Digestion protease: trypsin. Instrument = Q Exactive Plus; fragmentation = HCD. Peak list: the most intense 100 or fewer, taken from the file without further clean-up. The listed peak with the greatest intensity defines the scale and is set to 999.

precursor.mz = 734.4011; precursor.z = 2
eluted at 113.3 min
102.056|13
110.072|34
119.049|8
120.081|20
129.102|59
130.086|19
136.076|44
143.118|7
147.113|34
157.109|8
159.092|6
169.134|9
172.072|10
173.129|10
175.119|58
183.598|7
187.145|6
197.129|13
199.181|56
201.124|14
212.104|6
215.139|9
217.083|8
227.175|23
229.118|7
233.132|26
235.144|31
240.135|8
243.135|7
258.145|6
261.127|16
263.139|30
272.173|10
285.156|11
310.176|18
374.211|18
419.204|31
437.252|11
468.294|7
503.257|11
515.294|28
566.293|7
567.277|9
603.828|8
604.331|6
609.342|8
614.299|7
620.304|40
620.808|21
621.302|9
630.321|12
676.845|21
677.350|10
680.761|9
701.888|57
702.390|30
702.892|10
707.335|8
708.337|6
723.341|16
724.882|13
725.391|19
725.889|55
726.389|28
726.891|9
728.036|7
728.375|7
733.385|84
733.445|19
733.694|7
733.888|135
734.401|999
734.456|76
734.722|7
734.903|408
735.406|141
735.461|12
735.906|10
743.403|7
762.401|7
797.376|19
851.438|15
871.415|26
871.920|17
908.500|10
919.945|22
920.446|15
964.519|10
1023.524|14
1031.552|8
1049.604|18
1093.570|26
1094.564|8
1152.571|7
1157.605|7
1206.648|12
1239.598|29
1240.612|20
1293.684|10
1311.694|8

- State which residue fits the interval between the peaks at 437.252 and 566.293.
  The difference is 129.041, which corresponds to glutamate (E), residue mass 129.043.

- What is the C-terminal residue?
  The residue is arginine (R).

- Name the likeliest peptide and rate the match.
  RFDILKEEYVR, probability 0.99

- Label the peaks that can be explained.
  102.056 is imm E, 120.081 is imm F, 136.076 is imm Y, 157.109 is y1-H2O, 175.119 is y1, 419.204 is b3, 437.252 is y3, 566.293 is y4, 725.391 is precursor-H2O^2, 725.889 is precursor-NH3^2, 726.389 is precursor-NH3^2 isotope, 726.891 is precursor-NH3^2 2nd isotope, 734.401 is precursor^2, 734.903 is precursor^2 isotope, 735.406 is precursor^2 2nd isotope, 735.906 is precursor^2 3rd isotope, 1031.552 is b8, 1049.604 is y8, 1293.684 is b10, 1311.694 is y10

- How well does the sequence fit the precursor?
  Using the theoretical m/z of 734.4014, one obtains an error of -0.4 ppm.